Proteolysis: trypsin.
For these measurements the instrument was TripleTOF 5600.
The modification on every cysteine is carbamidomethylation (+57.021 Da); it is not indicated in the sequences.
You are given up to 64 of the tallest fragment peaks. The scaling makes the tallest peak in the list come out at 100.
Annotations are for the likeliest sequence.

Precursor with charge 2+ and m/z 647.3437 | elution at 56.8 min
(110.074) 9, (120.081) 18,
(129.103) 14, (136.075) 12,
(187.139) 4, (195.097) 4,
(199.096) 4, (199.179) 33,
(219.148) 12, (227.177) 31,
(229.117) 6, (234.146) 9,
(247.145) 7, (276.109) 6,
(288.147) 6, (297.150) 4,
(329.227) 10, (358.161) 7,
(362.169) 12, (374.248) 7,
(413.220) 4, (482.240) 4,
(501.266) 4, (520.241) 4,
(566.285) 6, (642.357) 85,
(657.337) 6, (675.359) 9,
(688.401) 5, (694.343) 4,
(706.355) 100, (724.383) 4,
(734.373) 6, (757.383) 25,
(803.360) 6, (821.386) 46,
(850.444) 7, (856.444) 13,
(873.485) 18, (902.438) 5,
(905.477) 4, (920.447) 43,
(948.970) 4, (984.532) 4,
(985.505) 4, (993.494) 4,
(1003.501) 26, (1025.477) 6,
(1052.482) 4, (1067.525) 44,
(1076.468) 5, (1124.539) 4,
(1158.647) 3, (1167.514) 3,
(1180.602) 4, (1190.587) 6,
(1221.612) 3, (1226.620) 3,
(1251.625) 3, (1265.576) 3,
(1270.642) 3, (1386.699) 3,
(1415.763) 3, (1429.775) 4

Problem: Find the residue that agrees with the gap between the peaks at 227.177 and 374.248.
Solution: The separation is 147.071, consistent with phenylalanine (F) at residue mass 147.068.

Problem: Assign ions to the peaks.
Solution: immonium F (120.081), a2 (199.179), b2 (227.177), int. FV (247.145), b3 (374.248), y6-CH4SO (642.357), y6 (706.355), y7-CH4SO (757.383), y7-H2O (803.360), y7 (821.386), y8-H2O (902.438), y8 (920.447), y9 (1067.525), y10 (1180.602)

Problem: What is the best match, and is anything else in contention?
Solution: ILFVDPSM[+15.9949]TVR
Reliability: 0.99
Close rivals: none in contention

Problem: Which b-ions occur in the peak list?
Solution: b2 and b3.

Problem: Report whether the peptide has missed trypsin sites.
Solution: No, none.